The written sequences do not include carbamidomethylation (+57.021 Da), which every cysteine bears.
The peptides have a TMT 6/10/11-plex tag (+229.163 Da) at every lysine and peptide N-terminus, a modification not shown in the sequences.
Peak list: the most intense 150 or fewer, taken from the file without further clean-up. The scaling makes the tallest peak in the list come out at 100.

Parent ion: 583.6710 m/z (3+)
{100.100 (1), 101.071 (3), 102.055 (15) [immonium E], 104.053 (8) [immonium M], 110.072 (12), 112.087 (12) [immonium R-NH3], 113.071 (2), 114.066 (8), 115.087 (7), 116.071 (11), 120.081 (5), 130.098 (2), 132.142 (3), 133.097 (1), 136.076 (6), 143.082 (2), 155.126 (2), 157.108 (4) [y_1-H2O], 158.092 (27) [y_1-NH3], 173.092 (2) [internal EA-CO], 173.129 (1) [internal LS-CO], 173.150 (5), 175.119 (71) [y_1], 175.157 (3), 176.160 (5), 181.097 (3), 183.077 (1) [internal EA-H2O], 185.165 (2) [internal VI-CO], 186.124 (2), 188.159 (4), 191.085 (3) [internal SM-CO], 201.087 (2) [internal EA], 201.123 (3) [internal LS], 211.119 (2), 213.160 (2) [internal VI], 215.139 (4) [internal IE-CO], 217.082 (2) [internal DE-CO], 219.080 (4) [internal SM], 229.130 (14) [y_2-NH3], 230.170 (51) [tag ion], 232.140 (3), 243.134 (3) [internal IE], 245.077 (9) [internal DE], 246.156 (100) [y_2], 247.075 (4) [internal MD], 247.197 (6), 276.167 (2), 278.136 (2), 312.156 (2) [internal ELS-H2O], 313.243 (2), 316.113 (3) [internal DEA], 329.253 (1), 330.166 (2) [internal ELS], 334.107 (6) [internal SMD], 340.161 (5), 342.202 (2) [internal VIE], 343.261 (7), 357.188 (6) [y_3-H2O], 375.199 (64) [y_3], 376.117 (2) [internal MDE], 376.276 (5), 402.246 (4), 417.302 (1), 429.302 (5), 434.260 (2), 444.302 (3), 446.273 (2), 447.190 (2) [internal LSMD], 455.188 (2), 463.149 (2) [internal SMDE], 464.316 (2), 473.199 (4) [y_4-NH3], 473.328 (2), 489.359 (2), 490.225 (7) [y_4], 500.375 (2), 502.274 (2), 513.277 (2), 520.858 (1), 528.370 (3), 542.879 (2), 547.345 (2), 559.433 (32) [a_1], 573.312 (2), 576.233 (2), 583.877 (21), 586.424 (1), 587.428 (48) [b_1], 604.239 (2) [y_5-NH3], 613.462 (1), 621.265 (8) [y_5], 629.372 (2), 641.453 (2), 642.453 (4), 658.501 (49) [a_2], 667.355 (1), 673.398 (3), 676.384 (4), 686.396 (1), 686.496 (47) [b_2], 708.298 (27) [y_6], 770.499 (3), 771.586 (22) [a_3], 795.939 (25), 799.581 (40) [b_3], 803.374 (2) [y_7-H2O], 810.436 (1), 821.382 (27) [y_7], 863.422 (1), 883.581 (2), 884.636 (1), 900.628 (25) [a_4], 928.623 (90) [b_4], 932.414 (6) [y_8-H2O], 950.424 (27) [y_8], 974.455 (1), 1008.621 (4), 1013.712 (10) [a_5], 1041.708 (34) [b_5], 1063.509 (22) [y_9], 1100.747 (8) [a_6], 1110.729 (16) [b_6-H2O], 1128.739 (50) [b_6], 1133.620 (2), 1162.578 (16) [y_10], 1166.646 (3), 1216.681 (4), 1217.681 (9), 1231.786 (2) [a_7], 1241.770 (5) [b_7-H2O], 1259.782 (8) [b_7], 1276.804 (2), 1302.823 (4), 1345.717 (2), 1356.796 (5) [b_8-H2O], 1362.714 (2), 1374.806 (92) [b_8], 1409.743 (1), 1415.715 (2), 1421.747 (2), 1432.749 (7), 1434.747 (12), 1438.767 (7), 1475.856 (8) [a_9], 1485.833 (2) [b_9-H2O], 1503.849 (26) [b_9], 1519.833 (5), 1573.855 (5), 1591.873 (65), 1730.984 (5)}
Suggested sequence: KVIELSMDEAR
Confidence in the match: confident, 99%
Close rivals: none in contention
Mods: only the fixed ones | Elemental formula: C70[13C]8H135N17[15N]2O23S | Theoretical neutral mass: 1747.9908 Da | Mass error: +0.2 ppm | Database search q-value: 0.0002 | Organism: Staphylococcus aureus | Order taken from the database: none

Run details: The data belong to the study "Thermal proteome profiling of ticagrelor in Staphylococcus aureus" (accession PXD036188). Sample origin: Staphylococcus aureus. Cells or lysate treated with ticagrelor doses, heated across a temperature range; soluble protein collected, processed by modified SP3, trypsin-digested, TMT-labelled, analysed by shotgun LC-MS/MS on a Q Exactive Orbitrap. Sample details: tmt mix: ticagrelor doses and temperatures (2D thermal proteome profiling). Digestion enzyme: trypsin. The peptides were measured on Q Exactive.